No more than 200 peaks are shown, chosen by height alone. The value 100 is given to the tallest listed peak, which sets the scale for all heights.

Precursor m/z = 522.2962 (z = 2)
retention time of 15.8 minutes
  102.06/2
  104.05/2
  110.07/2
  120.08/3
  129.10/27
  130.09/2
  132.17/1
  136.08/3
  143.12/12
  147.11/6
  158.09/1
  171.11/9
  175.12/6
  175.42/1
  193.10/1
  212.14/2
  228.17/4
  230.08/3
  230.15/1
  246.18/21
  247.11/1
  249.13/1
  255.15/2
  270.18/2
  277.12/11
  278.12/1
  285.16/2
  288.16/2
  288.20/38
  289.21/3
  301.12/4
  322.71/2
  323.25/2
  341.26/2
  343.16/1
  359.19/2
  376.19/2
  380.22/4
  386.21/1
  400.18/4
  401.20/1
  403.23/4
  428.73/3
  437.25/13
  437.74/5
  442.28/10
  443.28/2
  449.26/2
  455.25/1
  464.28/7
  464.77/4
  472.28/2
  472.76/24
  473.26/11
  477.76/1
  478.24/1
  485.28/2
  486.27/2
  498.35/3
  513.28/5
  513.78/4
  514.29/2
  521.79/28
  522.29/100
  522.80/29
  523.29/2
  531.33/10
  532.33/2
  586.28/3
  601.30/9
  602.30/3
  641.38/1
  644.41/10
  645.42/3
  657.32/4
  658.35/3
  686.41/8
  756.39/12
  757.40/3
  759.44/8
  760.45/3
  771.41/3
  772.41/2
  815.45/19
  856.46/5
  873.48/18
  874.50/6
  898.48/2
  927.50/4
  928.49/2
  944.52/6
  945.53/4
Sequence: VANDLKDLR [90%]
PTMs: none | Chemical formula: C44H78N14O15 | Theoretical neutral mass: 1042.5771 Da | Precursor error: +0.7 ppm | Matched intensity: 59% | Bonds covered: 8 of 8 | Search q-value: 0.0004 | From protein: Formate--tetrahydrofolate ligase (fhs, A0A1M6DXT7) | Cleavage: one end was not made by the enzyme | Stretches of unproven order: none
Peaks accounted for:
143.12  a2
158.09  y1-NH3
171.11  b2
175.12  y1
230.08  internal ND
285.16  b3
288.20  y2
289.21  y2 isotope
301.12  internal AND
322.71  y5 2+
343.16  internal NDL
380.22  y6 2+
400.18  b4
403.23  y3
428.73  y7-NH3 2+
437.25  y7 2+
437.74  y7 2+ isotope
472.76  y8 2+
473.26  y8 2+ isotope
522.29  parent 2+
522.80  parent 2+ isotope
531.33  y4
532.33  y4 isotope
644.41  y5
645.42  y5 isotope
756.39  b7
757.40  b7 isotope
759.44  y6
760.45  y6 isotope
856.46  y7-NH3
873.48  y7
927.50  y8-NH3
944.52  y8
945.53  y8 isotope

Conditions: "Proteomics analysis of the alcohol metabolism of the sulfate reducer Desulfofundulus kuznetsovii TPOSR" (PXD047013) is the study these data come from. The analysed material came from Desulfofundulus sp. TPOSR. The sample: strain: TPOSR (DSM 110707); genome: GCF_011393055.1; material: cells; time: mid-exponential phase. Protease for the digest: trypsin. The instrument in this experiment was Orbitrap Exploris 480; ions were fragmented by HCD.